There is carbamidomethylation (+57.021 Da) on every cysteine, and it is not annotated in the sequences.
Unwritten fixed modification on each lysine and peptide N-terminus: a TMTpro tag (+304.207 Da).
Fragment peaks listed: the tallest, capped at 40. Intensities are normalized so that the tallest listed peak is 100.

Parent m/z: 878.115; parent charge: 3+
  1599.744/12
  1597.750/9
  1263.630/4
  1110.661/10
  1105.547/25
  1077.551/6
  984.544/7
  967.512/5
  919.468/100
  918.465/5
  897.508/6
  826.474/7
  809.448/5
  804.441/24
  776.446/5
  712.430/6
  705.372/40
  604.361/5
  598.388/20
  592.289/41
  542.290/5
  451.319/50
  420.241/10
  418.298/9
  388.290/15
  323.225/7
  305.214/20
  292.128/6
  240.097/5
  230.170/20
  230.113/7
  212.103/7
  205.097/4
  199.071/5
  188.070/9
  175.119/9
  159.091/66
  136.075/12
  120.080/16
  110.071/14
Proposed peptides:
1) DGDLVDWWTQQSANNFK (99%)
Mods: only the fixed ones | Molecular formula: C106[13C]14H176N26[15N]4O36 | Theoretical neutral mass: 2631.3215 Da | Share of listed intensity explained: 74% | Protein's organism: Mus musculus | Order taken from the database: G2-D3, W8-Q11
Fragment assignments:
919.468 b6
159.091 immonium W
451.319 y1
592.289 b3
705.372 b4
1105.547 b7
804.441 b5
305.214 cleaved tag
598.388 y2
120.080 immonium F
420.241 b1
230.113 int TQ
984.544 y6
826.474 y4
212.103 int TQ-H2O
1077.551 a7
712.430 y3
897.508 y5
809.448 y4-NH3
967.512 y6-NH3
776.446 a5

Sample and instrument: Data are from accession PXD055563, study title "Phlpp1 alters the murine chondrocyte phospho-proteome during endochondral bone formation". The analysed material came from Mus musculus. The sample: material: chondrocytes; extract: total protein (unenriched); fraction: 06. The protein sample was treated with trypsin for digestion. Instrument = Orbitrap Fusion Lumos.